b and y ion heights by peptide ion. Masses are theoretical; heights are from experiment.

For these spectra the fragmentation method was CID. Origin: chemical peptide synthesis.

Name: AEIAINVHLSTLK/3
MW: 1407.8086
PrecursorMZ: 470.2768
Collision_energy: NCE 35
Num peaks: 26
147.113 8 y1
181.126 4 y3++
201.087 242 b2
260.197 15 y2
281.184 2 y5++
314.171 54 b3
361.245 4 y3
385.208 86 b4
399.248 18 y7++
448.277 37 y4
456.269 58 y8++
481.277 6 b9++
498.292 13 b5
512.811 139 y9++
548.330 509 y10++
561.361 11 y5
575.317 28 b11++
604.872 999 y11++
612.335 65 b6
631.859 13 b12++
669.393 56 y12++
698.420 13 y6
797.488 1 y7
911.531 3 y8
1024.615 3 y9
1208.736 1 y11

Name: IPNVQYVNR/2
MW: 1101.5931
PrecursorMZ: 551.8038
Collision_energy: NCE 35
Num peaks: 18
175.119 8 y1
211.144 17 b2
276.150 1 y4++
289.162 26 y2
325.187 18 b3
340.180 2 y5++
388.230 37 y3
389.714 2 y6++
424.255 49 b4
446.735 15 y7++
495.262 999 y8++
679.352 215 y5
715.377 9 b6
778.421 80 y6
814.446 15 b7
892.464 155 y7
928.489 9 b8
989.516 44 y8

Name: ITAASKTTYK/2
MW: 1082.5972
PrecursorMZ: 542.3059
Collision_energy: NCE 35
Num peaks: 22
215.139 143 b2
286.176 43 b3
310.176 39 y2
337.198 6 b7++
357.213 43 b4
364.203 13 y6++
399.721 73 y7++
411.224 34 y3
435.240 999 y8++
444.245 17 b5
469.253 14 b9++
485.764 543 y9++
512.271 132 y4
572.340 34 b6
640.366 86 y5
673.388 26 b7
727.398 293 y6
774.436 29 b8
798.436 221 y7
869.473 657 y8
937.499 86 b9
970.520 82 y9

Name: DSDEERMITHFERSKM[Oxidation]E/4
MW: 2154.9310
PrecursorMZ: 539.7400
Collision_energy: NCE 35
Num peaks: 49
203.066 236 b2
212.099 20 y3++
255.615 16 y4++
295.096 97 y2
318.093 53 b3
333.666 53 y5++
360.503 116 y8+++
366.643 47 b6++
394.185 194 y9+++
398.187 50 y6++
405.508 41 b10+++
423.191 100 y3
432.164 146 b7++
447.136 151 b4
454.531 92 b11+++
471.721 198 y7++
488.706 96 b8++
497.545 139 b12+++
510.223 145 y4
527.594 462 y12+++
539.229 1 b9++
540.251 6 y8++
549.579 144 b13+++
570.608 735 y13+++
576.178 68 b5
578.590 96 b14+++
590.774 690 y9++
607.759 319 b10++
613.622 562 y14+++
647.316 270 y10++
666.324 84 y5
670.300 315 b16+++
680.975 999 y16+++
681.293 999 b11++
712.837 173 y11++
732.279 94 b6
745.814 98 b12++
795.367 59 y6
855.409 8 y13++
863.320 149 b7
867.381 26 b14++
931.429 112 b15++
942.435 78 y7
976.404 22 b8
977.443 13 y15++
1077.452 8 b9
1079.494 7 y8
1180.542 1 y9
1214.511 1 b10

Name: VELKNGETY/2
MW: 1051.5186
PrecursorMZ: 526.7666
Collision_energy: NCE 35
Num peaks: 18
182.081 160 y1
229.118 441 b2
283.129 165 y2
342.202 89 b3
356.169 4 y6++
412.711 47 y7++
436.230 255 b8++
469.193 15 y4
470.297 30 b4
477.232 40 y8++
583.236 45 y5
584.340 32 b5
641.362 20 b6
711.331 231 y6
770.404 220 b7
824.415 999 y7
871.452 277 b8
953.457 50 y8

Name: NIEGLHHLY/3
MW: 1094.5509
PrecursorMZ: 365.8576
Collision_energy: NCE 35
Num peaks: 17
182.081 999 y1
228.134 164 b2
295.165 50 y2
341.687 24 y5++
357.177 722 b3
370.198 46 y6++
401.204 45 b7++
414.198 27 b4
432.224 28 y3
434.719 789 y7++
457.746 169 b8++
491.261 421 y8++
527.282 1 b5
569.283 6 y4
682.367 4 y5
739.389 5 y6
801.400 6 b7

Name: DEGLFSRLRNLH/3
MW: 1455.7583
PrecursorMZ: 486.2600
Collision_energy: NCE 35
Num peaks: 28
156.077 38 y1
192.106 1 y3++
245.077 133 b2
269.161 3 y2
270.156 1 y4++
302.098 80 b3
326.698 2 y5++
383.204 4 y3
403.196 2 b7++
404.749 2 y6++
415.182 20 b4
448.265 346 y7++
521.799 224 y8++
537.788 6 b9++
539.305 68 y4
562.251 3 b5
578.341 88 y9++
594.810 36 b10++
606.852 999 y10++
649.283 1 b6
651.352 169 b11++
671.373 38 y11++
805.384 1 b7
808.490 1 y6
918.468 1 b8
1074.569 1 b9
1155.675 1 y9
1188.612 1 b10

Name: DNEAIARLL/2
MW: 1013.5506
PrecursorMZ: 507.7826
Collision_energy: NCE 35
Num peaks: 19
230.077 60 b2
245.186 100 y2
293.208 1 y5++
359.120 72 b3
385.693 75 b7++
393.248 26 y7++
401.287 107 y3
430.157 190 b4
442.235 999 b8++
450.269 11 y8++
472.324 428 y4
543.241 189 b5
585.408 228 y5
614.278 56 b6
656.445 181 y6
770.379 221 b7
785.488 86 y7
883.463 200 b8
899.531 1 y8

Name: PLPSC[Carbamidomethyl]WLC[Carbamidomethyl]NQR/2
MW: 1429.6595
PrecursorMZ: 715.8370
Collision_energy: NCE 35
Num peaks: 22
211.144 7 b2
303.178 7 y2
308.197 2 b3
395.229 4 b4
417.220 19 y3
518.726 13 y7++
555.260 7 b5
562.242 3 y8++
577.251 56 y4
610.769 999 y9++
667.311 26 y10++
690.335 35 y5
741.339 10 b6
854.423 19 b7
876.414 37 y6
1014.454 9 b8
1036.445 25 y7
1123.477 18 y8
1128.496 5 b9
1220.530 135 y9
1256.555 6 b10
1333.614 2 y10

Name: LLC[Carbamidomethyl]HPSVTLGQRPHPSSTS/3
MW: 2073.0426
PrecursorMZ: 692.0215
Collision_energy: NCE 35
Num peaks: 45
207.098 5 y2
227.175 35 b2
294.130 25 y3
308.140 31 y6++
311.163 9 b5++
381.162 12 y4
387.206 78 b3
404.213 12 b7++
478.214 295 y5
498.746 50 y9++
511.279 67 b9++
524.265 163 b4
527.257 103 y10++
539.789 26 b10++
583.799 72 y11++
603.819 61 b11++
621.318 76 b5
634.323 106 y12++
681.869 103 b12++
683.857 318 y13++
708.350 15 b6
712.326 64 y7
727.373 38 y14++
730.396 35 b13++
775.900 859 y15++
798.925 999 b14++
807.418 32 b7
844.429 384 y16++
847.451 33 b15++
868.427 31 y8
890.967 71 b16++
908.466 68 b8
924.445 543 y17++
980.987 29 y18++
985.007 23 b18++
996.486 17 y9
1021.550 12 b9
1053.507 52 y10
1078.571 9 b10
1166.591 11 y11
1206.630 3 b11
1267.639 9 y12
1366.707 4 y13
1453.739 6 y14
1550.792 8 y15

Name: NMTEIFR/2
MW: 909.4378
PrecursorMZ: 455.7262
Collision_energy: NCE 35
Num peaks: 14
175.119 20 y1
246.091 294 b2
282.661 1 y4++
322.187 71 y2
333.184 12 y5++
347.138 61 b3
398.705 66 y6++
435.271 75 y3
476.181 28 b4
564.314 167 y4
589.265 26 b5
665.362 999 y5
736.333 9 b6
796.402 9 y6

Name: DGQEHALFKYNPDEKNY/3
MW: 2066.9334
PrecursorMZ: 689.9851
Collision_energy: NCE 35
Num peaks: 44
277.134 7 y4++
284.112 17 b5++
296.124 91 y2
301.114 30 b3
376.172 9 b7++
383.174 68 y6++
424.219 46 y3
430.157 39 b4
440.196 17 y7++
513.754 41 b9++
553.262 258 y4
567.216 144 b5
585.775 176 y9++
595.285 230 b10++
638.253 164 b6
652.307 939 b11++
659.309 94 y10++
668.289 158 y5
700.833 53 b12++
715.851 114 y11++
751.337 377 b7
751.370 377 y12++
758.347 460 b13++
765.341 553 y6
819.899 275 y13++
822.868 290 b14++
879.384 269 y7
884.420 142 y14++
886.916 999 b15++
898.405 329 b8
943.937 117 b16++
948.450 17 y15++
976.961 19 y16++
1026.500 101 b9
1042.448 102 y8
1170.543 16 y9
1189.564 16 b10
1303.607 37 b11
1317.611 6 y10
1400.659 4 b12
1430.695 3 y11
1501.732 2 y12
1515.686 9 b13
1644.729 3 b14

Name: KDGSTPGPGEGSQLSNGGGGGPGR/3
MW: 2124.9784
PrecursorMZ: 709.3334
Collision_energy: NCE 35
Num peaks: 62
232.140 2 y2
244.129 16 b2
245.119 2 b5++
279.143 1 y7++
301.151 8 b3
322.156 3 b7++
329.193 51 y3
364.675 11 y9++
386.215 59 y4
388.183 37 b4
399.193 28 b9++
408.191 35 y10++
443.236 82 y5
463.714 20 b10++
464.733 49 y11++
489.230 289 b5
492.225 11 b11++
500.258 118 y6
528.763 24 y12++
535.741 30 b12++
557.279 182 y7
572.279 36 y13++
586.283 21 b6
599.770 116 b13++
600.789 77 y14++
614.300 339 y8
643.305 73 b7
656.312 320 b14++
665.311 54 y15++
699.828 240 b15++
728.343 256 y9
742.348 100 y17++
756.850 161 b16++
770.859 31 y18++
785.361 101 b17++
797.379 51 b9
813.871 65 b18++
815.375 446 y10
819.385 999 y19++
842.382 48 b19++
869.909 110 y20++
870.893 66 b20++
899.404 59 b21++
913.425 11 y21++
926.421 91 b10
928.460 134 y11
941.936 41 y22++
976.441 35 b23++
983.443 26 b11
999.449 11 y23++
1056.518 18 y12
1070.475 50 b12
1143.550 6 y13
1198.533 40 b13
1200.572 28 y14
1311.618 35 b14
1329.614 2 y15
1386.636 1 y16
1398.650 9 b15
1483.688 1 y17
1512.693 1 b16
1569.714 1 b17